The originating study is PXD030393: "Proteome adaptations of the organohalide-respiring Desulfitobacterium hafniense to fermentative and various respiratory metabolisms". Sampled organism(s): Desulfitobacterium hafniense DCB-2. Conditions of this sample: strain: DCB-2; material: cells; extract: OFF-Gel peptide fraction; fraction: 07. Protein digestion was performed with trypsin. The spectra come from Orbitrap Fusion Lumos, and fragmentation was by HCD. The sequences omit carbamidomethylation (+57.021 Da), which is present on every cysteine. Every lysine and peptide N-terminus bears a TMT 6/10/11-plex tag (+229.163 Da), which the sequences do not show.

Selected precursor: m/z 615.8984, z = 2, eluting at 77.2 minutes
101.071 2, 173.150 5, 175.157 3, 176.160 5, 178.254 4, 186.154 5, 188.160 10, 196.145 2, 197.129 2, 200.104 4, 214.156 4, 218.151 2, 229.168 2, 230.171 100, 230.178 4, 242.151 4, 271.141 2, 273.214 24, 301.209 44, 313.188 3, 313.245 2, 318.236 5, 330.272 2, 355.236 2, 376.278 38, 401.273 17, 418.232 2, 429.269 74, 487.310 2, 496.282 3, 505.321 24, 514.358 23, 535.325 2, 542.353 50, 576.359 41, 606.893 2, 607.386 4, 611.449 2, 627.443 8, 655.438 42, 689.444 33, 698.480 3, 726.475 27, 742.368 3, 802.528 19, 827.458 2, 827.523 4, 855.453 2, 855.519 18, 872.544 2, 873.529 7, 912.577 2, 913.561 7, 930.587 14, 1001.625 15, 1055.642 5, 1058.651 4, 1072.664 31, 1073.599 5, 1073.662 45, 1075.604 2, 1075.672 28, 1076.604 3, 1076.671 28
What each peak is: y1+ 376.278; y2+ 505.321; y3+ 576.359; y4+ 689.444; y5+ 802.528; y6+ 930.587; b1+ 301.209; b2+ 429.269; b3+ 542.353; b4+ 655.438; b5+ 726.475; b6+ 855.519; y2-H2O+ 487.310; y6-H2O+ 912.577; y6-NH3+ 913.561; a1+ 273.214; a2+ 401.273; a3+ 514.358; a4+ 627.443; a5+ 698.480; a6+ 827.523; p-H2O++ 606.893; p-NH3++ 607.386; int. QL-CO 214.156; int. QL 242.151; int. QLL 355.236; Imm-Q 101.071; cleaved tag 230.171
Best hit: AQLLAEK
Reliability: almost certain, 99%
Modifications: only the fixed ones
Precursor error: +6.0 ppm
Intensity explained: 72%
Bond coverage: 6 of 6
Source protein: Ribonucleoside-diphosphate reductase (Dhaf_0267, B8G0R6)
Protein's organism: Desulfitobacterium hafniense
Observed mass: 1229.782 Da